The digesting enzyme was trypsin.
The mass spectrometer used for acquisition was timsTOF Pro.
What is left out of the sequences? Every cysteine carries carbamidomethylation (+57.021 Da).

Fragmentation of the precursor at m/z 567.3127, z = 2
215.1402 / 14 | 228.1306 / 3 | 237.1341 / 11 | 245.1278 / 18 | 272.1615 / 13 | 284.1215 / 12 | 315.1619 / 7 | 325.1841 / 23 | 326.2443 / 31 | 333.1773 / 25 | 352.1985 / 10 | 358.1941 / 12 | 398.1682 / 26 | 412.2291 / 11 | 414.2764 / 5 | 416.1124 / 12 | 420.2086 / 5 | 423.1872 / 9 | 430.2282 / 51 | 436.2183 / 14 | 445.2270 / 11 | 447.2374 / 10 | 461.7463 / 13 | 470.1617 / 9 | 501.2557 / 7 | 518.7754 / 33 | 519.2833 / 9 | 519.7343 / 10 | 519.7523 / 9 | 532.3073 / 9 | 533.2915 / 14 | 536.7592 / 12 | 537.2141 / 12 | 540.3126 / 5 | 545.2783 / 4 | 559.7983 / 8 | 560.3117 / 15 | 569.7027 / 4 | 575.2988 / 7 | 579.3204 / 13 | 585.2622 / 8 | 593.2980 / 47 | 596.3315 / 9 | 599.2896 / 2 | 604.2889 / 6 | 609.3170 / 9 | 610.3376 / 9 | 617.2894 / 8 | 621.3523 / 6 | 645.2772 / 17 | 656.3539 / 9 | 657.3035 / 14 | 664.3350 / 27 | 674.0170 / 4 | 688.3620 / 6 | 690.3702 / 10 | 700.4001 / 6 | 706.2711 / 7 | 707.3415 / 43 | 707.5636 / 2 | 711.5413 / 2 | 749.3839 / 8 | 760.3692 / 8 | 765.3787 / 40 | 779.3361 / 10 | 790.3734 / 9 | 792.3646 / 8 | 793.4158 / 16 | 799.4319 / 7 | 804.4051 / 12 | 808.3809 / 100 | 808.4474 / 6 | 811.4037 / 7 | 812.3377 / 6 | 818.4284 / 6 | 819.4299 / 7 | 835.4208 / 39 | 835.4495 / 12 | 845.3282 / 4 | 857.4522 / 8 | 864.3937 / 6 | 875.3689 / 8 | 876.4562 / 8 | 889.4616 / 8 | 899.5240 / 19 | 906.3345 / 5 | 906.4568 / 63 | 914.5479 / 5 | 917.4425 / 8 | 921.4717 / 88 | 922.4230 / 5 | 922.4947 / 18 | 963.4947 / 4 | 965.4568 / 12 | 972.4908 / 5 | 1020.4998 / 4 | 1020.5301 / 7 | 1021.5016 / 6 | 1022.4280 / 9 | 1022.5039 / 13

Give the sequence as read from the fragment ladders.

For precursor m/z 567.3127 and charge 2+: neutral mass 1132.611 Da.

The y ladder begins at 19.018 (water plus a proton) and is read from the C-terminus:
y ion 333.1773: +314.1595 = perhaps K + W (order unknown)
y ion 430.2282: +97.0509 = P
y ion 593.2980: +163.0698 = Y
y ion 707.3415: +114.0435 = N
y ion 808.3809: +101.0394 = T
y ion 921.4717: +113.0908 = L/I
y ion 1020.5301: +99.0584 = V
Taking the last y ion from MH+ leaves 113.09 = L/I

These singly charged ions give only part of the sequence: LVLTNYP{314.1595}. L = Leu or Ile.

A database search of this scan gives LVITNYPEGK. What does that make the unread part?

314.1595: EGK, 314.159 by calculation
Calculated mass 1132.613 Da; observed 1132.611 Da.

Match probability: 99%
Peak annotations:
| m/z | ion |
|---|---|
| 315.1619 | y_3-H2O |
| 326.2443 | b_3 |
| 333.1773 | y_3 |
| 430.2282 | y_4 |
| 593.2980 | y_5 |
| 707.3415 | y_6 |
| 790.3734 | y_7-H2O |
| 808.3809 | y_7 |
| 921.4717 | y_8 |
| 1020.5301 | y_9 |